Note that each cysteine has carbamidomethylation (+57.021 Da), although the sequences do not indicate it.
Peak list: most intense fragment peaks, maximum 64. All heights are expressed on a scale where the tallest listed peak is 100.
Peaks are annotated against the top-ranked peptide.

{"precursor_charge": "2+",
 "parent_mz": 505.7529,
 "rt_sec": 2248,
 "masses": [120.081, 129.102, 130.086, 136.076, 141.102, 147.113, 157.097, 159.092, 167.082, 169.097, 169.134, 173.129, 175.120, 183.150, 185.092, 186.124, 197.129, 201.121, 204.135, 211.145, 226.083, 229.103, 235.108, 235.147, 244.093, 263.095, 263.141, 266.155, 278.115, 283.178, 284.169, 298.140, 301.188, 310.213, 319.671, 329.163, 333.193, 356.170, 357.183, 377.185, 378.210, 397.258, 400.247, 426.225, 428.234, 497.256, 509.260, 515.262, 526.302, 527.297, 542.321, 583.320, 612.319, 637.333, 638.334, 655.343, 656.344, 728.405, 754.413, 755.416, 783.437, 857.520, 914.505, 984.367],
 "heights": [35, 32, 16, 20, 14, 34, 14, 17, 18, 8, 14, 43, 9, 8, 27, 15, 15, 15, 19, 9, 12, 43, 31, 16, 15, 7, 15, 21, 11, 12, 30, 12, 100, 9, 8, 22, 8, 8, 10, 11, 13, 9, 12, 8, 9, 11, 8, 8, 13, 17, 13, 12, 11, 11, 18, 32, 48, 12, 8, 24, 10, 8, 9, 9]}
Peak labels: none made
Possible peptides: no reliable match

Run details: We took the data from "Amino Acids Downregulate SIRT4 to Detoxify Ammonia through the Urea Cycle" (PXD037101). The biological material was derived from Mus musculus. Recorded for this sample: material: liver; extract: carbamyl-lysine peptide immunoenrichment. Proteins were proteolysed with trypsin. Setup: Orbitrap Fusion Lumos, HCD.